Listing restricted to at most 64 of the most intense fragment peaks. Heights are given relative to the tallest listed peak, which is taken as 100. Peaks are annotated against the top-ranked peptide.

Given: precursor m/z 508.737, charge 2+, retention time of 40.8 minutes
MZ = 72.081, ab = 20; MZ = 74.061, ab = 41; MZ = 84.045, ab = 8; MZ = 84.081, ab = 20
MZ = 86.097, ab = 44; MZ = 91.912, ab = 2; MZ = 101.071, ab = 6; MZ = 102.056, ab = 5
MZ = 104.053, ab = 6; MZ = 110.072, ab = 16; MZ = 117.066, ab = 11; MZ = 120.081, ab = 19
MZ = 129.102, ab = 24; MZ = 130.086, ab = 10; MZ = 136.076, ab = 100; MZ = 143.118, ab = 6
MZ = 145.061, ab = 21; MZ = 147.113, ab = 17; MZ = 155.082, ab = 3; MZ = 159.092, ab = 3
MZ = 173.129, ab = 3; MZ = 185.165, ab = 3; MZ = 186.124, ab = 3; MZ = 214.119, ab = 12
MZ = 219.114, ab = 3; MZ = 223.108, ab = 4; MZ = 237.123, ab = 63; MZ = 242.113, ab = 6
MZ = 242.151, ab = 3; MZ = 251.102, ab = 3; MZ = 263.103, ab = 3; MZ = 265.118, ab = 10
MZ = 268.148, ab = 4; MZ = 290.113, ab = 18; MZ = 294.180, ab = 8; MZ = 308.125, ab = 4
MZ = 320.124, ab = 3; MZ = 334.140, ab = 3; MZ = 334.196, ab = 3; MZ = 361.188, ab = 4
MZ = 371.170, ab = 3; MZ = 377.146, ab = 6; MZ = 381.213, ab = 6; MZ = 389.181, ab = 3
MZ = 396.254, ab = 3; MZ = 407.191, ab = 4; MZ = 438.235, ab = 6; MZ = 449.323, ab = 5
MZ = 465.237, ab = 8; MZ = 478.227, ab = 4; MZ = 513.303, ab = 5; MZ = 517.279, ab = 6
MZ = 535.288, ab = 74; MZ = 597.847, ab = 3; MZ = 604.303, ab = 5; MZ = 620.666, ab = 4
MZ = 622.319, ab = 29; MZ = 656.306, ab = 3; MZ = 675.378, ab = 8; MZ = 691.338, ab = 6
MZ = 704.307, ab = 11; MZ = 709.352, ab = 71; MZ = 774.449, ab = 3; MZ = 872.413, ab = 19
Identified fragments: 147.113 [y1 +K]; 294.180 [y2 +F]; 381.213 [y3 +S]; 438.235 [y4 +G]; 535.288 [y5 +P]; 268.148 [y5(2+)]; 622.319 [y6 +S]; 709.352 [y7 +S]; 872.413 [y8 +Y]; 145.061 [b1 +(+43.01)-T]; 308.125 [b2 +Y]; 129.102 [y1-H2O]; 130.086 [y1-NH3]; 517.279 [y5-H2O]; 604.303 [y6-H2O]; 691.338 [y7-H2O]; 290.113 [b2-H2O]; 377.146 [b3-H2O]; 117.066 [a1]; 155.082 [int PG]; 223.108 [int YS-CO]; 242.113 [int SPG]; 251.102 [int YS]; 389.181 [int PGSF]; 74.061 [T immonium]; 84.081 [K-NH3 immonium]; 120.081 [F immonium]; 136.076 [Y immonium]
Best match: (+43.01)-TYSSPGSFK
Confidence in the match: firm, 99%
Elemental formula: C45H65N11O16
Calculated mass: 1015.4611 Da
Share of listed intensity explained: 65%
Cleavages seen: 8 of 8
From protein: Zinc finger CCHC domain-containing protein 7 (ZCCHC7, Q8N3Z6)
Position in protein: 479-487
Residues whose order the peaks leave open: none

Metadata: The analysed material came from Homo sapiens. The sample: strain: U2OS; treatment: untreated; time: 0 h; extract: His10-SUMO-2 conjugate purification (denaturing). Digested with trypsin. Method used for fragmentation: HCD.